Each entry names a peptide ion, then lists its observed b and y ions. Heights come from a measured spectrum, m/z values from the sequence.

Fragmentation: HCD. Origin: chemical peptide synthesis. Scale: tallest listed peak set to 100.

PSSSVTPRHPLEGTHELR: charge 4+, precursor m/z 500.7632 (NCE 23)
185.092 16 b2
277.656 10 y4^2
288.203 8 y2
328.180 2 y5^2
356.690 14 y6^2
387.212 4 b11^3
417.246 4 y3
430.226 8 b12^3
449.233 2 b13^3
475.246 8 b9^2
481.260 2 y12^3
514.943 8 y13^3
526.280 14 y9^2
528.602 2 b15^3
554.305 6 y4
571.617 10 b16^3
576.976 12 y15^3
580.315 12 b11^2
594.810 2 y10^2
605.987 82 y16^3
634.998 100 y17^3
644.836 8 b12^2
673.347 2 b13^2
712.374 4 y6
721.387 8 y12^2
723.870 6 b14^2
771.910 6 y13^2
841.416 8 y7
864.961 2 y15^2

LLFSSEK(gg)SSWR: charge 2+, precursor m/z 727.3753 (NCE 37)
175.119 31 y1
227.175 47 b2
361.198 10 y2
448.230 11 y3
461.276 3 b4
535.262 40 y4
614.291 6 y9^2
777.400 33 y5
906.443 29 y6
993.475 53 y7
1080.507 100 y8
1227.575 86 y9
1340.659 6 y10

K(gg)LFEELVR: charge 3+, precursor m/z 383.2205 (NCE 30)
175.119 67 y1
274.187 72 y2
356.229 42 b2
387.271 69 y3
503.298 30 b3
516.314 100 y4
645.357 77 y5
761.383 8 b5
792.425 20 y6

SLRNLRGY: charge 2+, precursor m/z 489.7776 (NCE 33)
182.081 49 y1
201.123 42 b2
239.103 64 y2
357.224 28 b3
370.730 96 b6^2
389.720 14 y6^2
395.204 23 y3
399.241 19 b7^2
446.262 12 y7^2
471.267 30 b4
508.288 28 y4
584.352 39 b5
622.331 100 y5

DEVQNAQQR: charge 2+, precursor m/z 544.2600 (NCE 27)
175.119 90 y1
245.077 100 b2
303.178 17 y2
344.145 23 b3
372.691 12 y6^2
422.225 35 y7^2
431.236 26 y3
472.204 6 b4
502.273 34 y4
616.316 73 y5
744.375 85 y6
843.443 29 y7
913.401 23 b8

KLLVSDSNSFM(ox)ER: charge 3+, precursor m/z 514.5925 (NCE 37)
175.119 58 y1
242.186 11 b2
299.636 10 y4^2
304.162 43 y2
343.152 3 y5^2
355.270 37 b3
451.197 100 y3
454.339 48 b4
472.756 2 b9^2
541.371 11 b5
598.265 57 y4
656.398 40 b6
685.297 58 y5
743.430 17 b7
799.340 9 y6
857.473 12 b8
886.372 3 y7
944.505 4 b9

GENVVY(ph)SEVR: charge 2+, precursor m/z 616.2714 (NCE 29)
175.119 7 y1
187.071 14 b2
274.187 9 y2
301.114 33 b3
400.183 13 b4
416.684 7 y6^2
466.218 2 y7^2
490.262 7 y4
523.239 2 y8^2
733.292 62 y5
832.360 100 y6
931.428 18 y7
1045.471 11 y8